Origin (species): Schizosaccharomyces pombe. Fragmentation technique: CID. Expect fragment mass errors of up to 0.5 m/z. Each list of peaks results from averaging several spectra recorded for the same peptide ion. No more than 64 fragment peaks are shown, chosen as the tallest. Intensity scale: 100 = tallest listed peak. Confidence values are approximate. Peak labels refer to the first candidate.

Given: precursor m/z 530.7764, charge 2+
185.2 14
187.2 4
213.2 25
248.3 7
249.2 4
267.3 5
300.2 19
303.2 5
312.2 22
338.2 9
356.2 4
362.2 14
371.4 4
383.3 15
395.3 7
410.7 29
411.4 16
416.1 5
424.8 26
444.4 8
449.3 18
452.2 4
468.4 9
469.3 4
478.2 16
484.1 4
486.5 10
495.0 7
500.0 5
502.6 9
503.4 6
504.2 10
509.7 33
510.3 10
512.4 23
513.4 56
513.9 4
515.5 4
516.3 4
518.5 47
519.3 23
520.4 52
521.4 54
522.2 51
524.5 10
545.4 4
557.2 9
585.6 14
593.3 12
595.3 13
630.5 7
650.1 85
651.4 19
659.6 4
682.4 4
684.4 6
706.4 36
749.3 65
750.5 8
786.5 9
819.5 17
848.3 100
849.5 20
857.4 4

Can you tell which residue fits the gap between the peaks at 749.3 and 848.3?
Between the peaks lies a gap of 99.0, matching valine (V), for which the residue mass is 99.1.

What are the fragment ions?
478.2 [y5] | 593.3 [y6 +D] | 650.1 [y7 +G] | 749.3 [y8 +V] | 848.3 [y9 +V] | 424.8 [y9^2] | 213.2 [b2 +LV] | 312.2 [b3 +V] | 411.4 [b4 +V] | 468.4 [b5 +G] | 857.4 [b9] | 187.2 [y2-17] | 185.2 [a2] | 383.3 [a4] | 521.4 [p-18^2] | 469.3 [b5 13C]

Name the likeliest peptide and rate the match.
1) LVVVGDGGC(+57.02)GK | 99%

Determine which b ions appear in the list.
b2, b3, b4, b5 and b9.

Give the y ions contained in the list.
y5, y6, y7, y8 and y9.

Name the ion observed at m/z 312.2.
The peak at m/z 312.2 belongs to b3, i.e. the first 3 residues (LVV), charge 1+.